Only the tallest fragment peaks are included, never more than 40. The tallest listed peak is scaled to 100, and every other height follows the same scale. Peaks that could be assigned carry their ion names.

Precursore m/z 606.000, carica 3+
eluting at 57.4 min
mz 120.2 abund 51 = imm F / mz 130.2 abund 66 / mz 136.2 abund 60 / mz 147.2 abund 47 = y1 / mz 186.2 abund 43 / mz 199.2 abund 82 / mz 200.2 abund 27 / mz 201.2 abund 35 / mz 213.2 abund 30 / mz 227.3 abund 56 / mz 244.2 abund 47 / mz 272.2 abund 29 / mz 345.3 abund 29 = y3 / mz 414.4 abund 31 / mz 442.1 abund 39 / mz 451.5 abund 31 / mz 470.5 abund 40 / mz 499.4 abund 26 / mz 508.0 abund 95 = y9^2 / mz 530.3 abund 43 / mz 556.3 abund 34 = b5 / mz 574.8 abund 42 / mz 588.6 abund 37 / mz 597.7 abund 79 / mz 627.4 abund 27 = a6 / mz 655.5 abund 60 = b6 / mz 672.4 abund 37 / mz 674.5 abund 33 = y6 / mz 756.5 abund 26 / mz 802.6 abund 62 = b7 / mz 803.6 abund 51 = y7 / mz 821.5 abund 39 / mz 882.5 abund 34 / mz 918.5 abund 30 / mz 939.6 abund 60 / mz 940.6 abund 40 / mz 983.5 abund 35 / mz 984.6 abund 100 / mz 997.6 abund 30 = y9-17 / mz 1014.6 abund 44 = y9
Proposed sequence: KAIQDVFPNESELVVK
Posterior probability: 0.99
Alternatives: n/a
Share of listed intensity explained: 31%
Backbone bonds with an ion: 7 of 15
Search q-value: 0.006
Measured neutral mass: 1814.978 Da
Order taken from the database: K1-D5, P8-N9, S11-L13

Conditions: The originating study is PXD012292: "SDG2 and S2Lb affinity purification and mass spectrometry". Species sampled: Arabidopsis thaliana. Experimental condition: material: seedlings; time: 10 days old. The proteins had been digested by trypsin. Spectra from Orbitrap Fusion. Low-resolution MS/MS; allow 0.5 m/z on fragment masses.